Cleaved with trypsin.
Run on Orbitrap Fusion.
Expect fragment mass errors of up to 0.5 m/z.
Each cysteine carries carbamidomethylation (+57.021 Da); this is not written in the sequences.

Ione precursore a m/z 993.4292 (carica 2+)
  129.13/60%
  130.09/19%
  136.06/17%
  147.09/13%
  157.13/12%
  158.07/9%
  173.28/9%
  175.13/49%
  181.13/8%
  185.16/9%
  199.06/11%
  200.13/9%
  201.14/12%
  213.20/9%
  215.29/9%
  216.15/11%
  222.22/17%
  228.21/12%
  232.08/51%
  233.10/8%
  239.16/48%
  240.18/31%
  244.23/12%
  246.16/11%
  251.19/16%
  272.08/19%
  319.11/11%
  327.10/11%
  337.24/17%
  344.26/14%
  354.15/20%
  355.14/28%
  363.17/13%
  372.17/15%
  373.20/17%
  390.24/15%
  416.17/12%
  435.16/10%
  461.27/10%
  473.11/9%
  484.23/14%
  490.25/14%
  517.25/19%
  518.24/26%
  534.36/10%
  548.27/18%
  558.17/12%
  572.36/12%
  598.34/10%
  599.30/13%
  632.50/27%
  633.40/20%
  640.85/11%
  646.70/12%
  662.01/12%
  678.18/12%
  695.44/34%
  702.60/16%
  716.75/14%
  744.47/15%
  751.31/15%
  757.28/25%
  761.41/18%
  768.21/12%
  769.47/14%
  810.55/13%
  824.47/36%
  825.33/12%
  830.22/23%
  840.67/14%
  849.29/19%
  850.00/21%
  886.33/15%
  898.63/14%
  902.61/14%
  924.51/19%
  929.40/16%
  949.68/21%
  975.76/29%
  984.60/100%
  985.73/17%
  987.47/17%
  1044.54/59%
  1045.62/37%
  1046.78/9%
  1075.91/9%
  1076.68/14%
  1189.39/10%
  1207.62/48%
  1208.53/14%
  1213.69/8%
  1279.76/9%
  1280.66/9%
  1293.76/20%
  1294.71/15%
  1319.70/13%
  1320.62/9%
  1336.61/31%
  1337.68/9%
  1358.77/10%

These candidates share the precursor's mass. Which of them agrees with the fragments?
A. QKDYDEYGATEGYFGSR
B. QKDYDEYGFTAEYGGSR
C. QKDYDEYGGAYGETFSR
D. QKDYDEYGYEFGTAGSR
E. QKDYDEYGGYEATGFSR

Option D. Match counts for b and y ions: 8 for A, 9 for B, 7 for C, 13 for D and 7 for E.

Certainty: 0.99
Ion assignments:
mz,ion
175.13,y1
319.11,y3
390.24,y4
548.27,y6
695.44,y7
824.47,y8
987.47,y9
1044.54,y10
1207.62,y11
1336.61,y12
372.17,b3
157.13,y1-H2O
244.23,y2-H2O
373.20,y4-NH3
239.16,b2-H2O
354.15,b3-H2O
355.14,b3-NH3
517.25,b4-H2O
518.24,b4-NH3
761.41,b6-H2O
924.51,b7-H2O
344.26,a3
751.31,a6
984.60,prec-H2O²⁺
136.06,immonium Y
825.33,y8 isotope
1045.62,y10 isotope
1208.53,y11 isotope
1337.68,y12 isotope